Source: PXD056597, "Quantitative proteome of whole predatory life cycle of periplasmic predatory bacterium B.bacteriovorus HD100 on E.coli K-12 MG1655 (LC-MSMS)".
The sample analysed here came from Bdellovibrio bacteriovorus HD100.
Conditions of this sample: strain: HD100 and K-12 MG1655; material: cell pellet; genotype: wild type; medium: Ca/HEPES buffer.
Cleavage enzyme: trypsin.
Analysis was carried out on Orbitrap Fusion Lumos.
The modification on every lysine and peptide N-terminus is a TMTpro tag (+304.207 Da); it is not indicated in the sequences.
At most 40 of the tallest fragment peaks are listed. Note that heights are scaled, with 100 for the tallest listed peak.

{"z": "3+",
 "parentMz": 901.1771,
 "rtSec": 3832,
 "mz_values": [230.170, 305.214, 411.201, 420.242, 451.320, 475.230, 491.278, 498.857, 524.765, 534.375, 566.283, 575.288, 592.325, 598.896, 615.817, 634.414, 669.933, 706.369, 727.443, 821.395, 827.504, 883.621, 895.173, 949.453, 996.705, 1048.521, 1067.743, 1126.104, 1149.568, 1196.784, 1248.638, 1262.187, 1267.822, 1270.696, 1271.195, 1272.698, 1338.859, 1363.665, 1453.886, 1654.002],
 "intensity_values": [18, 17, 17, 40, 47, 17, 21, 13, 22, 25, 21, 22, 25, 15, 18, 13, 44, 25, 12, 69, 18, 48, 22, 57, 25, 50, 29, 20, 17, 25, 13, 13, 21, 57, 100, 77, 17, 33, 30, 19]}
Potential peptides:
- DATNDQVTVDAAEAIKK (99%)
Elemental formula: C98[13C]21H200N24[15N]6O39
Precursor mass error: -0.8 ppm
Explained intensity: 68%
Cleavages seen: 16 of 16
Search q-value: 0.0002
Order taken from the database: none
Peak annotations: y1 (451.320), y2 (883.621), y3 (996.705), y3++ (498.857), y4 (1067.743), y4++ (534.375), y5 (1196.784), y5++ (598.896), y6 (1267.822), y6++ (634.414), y7 (1338.859), y7++ (669.933), y8 (1453.886), y8++ (727.443), y10 (1654.002), y10++ (827.504), b1 (420.242), b2 (491.278), b3 (592.325), b4 (706.369), b5 (821.395), b6 (949.453), b7 (1048.521), b8 (1149.568), b9 (1248.638), b10 (1363.665), b16++ (1126.104), precursor-H2O+++ (895.173), tag ion (305.214)